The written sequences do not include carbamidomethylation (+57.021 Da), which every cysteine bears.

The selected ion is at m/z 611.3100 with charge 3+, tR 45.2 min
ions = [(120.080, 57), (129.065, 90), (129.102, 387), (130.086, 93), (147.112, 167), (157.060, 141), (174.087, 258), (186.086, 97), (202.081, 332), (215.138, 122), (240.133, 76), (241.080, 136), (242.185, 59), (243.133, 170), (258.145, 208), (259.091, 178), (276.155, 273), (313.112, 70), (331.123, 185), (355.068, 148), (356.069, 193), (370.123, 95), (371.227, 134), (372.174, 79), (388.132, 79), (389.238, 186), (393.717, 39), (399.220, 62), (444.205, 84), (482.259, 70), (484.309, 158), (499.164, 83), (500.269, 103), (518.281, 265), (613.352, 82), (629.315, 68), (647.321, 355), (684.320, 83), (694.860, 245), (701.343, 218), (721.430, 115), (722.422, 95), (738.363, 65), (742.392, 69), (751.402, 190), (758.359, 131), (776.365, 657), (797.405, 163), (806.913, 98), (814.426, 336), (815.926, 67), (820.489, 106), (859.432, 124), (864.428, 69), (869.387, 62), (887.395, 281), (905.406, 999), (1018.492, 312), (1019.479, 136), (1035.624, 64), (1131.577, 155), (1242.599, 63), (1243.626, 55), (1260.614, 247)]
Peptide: NSEIKELLEEEEIEK (confident, 99%)
Chemical formula: C78H130N18O32 | Precursor error: -0.9 ppm | Share of listed intensity explained: 82% | Cleavages seen: 14 of 14 | Neutral mass: 1830.908 Da
Annotated peaks:
ion	m/z
y1-H2O	129.102
y1-NH3	130.086
y1	147.112
a2	174.087
b2	202.081
internal-EI-CO	215.138
internal-EE-H2O	241.080
internal-IK	242.185
internal-EI	243.133
y2-H2O	258.145
internal-EE	259.091
y2	276.155
b3-H2O	313.112
b3	331.123
internal-EEE-H2O	370.123
y3-H2O	371.227
internal-LEE	372.174
internal-EEE	388.132
y3	389.238
b4	444.205
internal-IKEL	484.309
y4-H2O	500.269
y4	518.281
y5-H2O	629.315
y5	647.321
b6-NH3	684.320
y11++	694.860
b6	701.343
y12-H2O++	742.392
y12++	751.402
y6-H2O	758.359
y6	776.365
b7-NH3	797.405
y13-H2O++	806.913
b7	814.426
y13++	815.926
y14++	859.432
y7-H2O	887.395
y7	905.406
y8	1018.492
y9	1131.577
y10-H2O	1242.599
y10	1260.614

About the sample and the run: The analysed material came from Homo sapiens. Frag. method: HCD.